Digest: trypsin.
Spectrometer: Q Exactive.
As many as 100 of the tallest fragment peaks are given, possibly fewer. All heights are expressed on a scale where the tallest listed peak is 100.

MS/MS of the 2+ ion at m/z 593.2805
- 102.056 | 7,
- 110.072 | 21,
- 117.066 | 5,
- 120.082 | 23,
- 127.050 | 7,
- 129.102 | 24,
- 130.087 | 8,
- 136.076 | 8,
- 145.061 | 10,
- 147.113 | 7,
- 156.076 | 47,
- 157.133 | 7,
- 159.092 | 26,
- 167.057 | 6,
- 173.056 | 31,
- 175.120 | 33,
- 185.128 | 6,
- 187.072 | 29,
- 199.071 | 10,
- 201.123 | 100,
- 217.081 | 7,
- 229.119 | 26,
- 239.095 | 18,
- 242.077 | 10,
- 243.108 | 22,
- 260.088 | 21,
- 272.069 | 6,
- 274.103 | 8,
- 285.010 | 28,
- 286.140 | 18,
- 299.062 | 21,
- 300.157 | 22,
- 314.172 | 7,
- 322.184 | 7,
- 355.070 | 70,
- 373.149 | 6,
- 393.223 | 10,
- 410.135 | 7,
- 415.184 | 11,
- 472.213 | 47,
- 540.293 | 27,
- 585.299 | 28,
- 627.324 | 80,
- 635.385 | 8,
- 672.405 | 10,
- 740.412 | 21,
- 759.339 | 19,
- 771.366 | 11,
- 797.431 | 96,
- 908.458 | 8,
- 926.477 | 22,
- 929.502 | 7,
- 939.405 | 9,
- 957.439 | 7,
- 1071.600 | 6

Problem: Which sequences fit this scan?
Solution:
1. DGSEGLSFAFR (high, 99%)

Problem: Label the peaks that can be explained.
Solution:
102.056: imm. E
120.082: imm. F
145.061: a2
173.056: b2
175.120: y1
242.077: b3-18
260.088: b3
274.103: internal GSE
300.157: internal EGL
314.172: y5^2
322.184: y2
393.223: y3
540.293: y4
627.324: y5
740.412: y6
797.431: y7
908.458: y8-18
926.477: y8